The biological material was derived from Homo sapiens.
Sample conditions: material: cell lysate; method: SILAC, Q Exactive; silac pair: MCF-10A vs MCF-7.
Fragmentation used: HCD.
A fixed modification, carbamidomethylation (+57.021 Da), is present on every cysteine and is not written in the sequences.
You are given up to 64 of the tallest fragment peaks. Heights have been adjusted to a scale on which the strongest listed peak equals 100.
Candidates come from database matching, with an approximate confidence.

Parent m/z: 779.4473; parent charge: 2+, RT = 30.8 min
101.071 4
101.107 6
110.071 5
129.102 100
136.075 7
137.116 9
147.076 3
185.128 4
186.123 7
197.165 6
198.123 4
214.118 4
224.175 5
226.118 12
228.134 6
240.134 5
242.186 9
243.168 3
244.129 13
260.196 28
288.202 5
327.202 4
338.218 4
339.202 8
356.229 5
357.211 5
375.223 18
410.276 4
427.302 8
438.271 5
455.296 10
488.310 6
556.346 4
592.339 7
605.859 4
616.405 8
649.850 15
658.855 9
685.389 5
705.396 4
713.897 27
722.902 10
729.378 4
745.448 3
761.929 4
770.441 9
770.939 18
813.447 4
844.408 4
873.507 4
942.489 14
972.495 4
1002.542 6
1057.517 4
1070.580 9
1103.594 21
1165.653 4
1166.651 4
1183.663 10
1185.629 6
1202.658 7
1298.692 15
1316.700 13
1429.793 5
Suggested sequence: KLNVTEQEKIDKL
Assignment confidence: high
Molecular formula: C68H120N18O23 | Calculated monoisotopic mass: 1556.8774 Da | Share of listed intensity explained: 66% | Bonds covered: 12 of 12
Interpreted peaks:
101.071 4 immonium Q
101.107 6 a1
110.071 5 unassigned
129.102 100 unassigned
136.075 7 unassigned
137.116 9 unassigned
147.076 3 unassigned
185.128 4 unassigned
186.123 7 int(NV-CO)
197.165 6 unassigned
198.123 4 unassigned
214.118 4 int(NV)
224.175 5 b2-H2O
226.118 12 unassigned
228.134 6 int(LN)
240.134 5 unassigned
242.186 9 b2
243.168 3 y2-NH3
244.129 13 int(DK)
260.196 28 y2
288.202 5 unassigned
327.202 4 int(LNV)
338.218 4 b3-H2O
339.202 8 b3-NH3
356.229 5 b3
357.211 5 y3-H2O
375.223 18 y3
410.276 4 unassigned
427.302 8 a4
438.271 5 b4-NH3
455.296 10 b4
488.310 6 y4
556.346 4 b5
592.339 7 b10^2
605.859 4 unassigned
616.405 8 y5
649.850 15 b11^2
658.855 9 y11^2
685.389 5 b6
705.396 4 unassigned
713.897 27 b12^2
722.902 10 unassigned
729.378 4 unassigned
745.448 3 y6
761.929 4 unassigned
770.441 9 prec-H2O^2
770.939 18 prec-NH3^2
813.447 4 b7
844.408 4 unassigned
873.507 4 y7
942.489 14 b8
972.495 4 unassigned
1002.542 6 y8
1057.517 4 unassigned
1070.580 9 b9
1103.594 21 y9
1165.653 4 b10-H2O
1166.651 4 b10-NH3
1183.663 10 b10
1185.629 6 y10-NH3
1202.658 7 y10
1298.692 15 b11
1316.700 13 y11
1429.793 5 y12